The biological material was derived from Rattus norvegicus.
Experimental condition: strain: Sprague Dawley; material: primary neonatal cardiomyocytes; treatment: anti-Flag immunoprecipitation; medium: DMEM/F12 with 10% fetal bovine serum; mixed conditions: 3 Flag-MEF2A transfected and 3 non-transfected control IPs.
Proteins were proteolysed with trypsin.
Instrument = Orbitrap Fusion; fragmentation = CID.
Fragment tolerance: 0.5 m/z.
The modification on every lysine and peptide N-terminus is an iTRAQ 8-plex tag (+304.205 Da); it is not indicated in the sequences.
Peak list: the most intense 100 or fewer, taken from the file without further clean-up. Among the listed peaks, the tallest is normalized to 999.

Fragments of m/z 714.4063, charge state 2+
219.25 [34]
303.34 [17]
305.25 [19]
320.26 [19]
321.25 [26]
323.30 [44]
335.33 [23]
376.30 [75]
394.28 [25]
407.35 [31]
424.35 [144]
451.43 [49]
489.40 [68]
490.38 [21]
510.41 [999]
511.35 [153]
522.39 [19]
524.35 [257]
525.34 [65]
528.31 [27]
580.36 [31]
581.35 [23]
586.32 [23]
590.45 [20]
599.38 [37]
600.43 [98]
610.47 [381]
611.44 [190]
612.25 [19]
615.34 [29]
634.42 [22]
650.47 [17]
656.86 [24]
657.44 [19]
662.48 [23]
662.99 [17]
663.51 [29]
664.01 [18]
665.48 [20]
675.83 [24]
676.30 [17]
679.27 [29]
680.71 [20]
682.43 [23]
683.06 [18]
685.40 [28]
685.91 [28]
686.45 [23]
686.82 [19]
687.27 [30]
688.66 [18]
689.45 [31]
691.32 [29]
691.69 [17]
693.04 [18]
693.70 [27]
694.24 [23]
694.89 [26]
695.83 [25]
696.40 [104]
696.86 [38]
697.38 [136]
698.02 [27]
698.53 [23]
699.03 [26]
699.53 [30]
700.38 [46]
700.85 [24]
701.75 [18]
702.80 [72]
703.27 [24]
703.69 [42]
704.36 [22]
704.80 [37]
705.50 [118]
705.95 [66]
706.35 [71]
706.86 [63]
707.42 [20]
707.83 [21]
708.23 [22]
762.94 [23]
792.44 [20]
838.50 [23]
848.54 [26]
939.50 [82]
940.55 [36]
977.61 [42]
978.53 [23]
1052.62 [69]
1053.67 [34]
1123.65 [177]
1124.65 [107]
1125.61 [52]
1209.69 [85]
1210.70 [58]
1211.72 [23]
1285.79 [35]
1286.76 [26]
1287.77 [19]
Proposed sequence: AITEEEK [85%]
PTMs: only the fixed ones | Chemical formula: C48[13C]14H106N14[15N]2O21 | Calculated mass: 1426.8129 Da | Precursor mass error: -10.4 ppm | Matched intensity: 13% | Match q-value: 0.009 | Precursor neutral mass: 1426.798 Da | Residues the ladder does not order: none
Fragment annotation: [(376.30, "b1"), (451.43, "y1"), (489.40, "b2"), (490.38, "b2+i"), (580.36, "y2"), (590.45, "b3"), (705.50, "p-H2O^2"), (838.50, "y4"), (848.54, "b5"), (939.50, "y5"), (940.55, "y5+i"), (977.61, "b6"), (978.53, "b6+i"), (1052.62, "y6"), (1053.67, "y6+i")]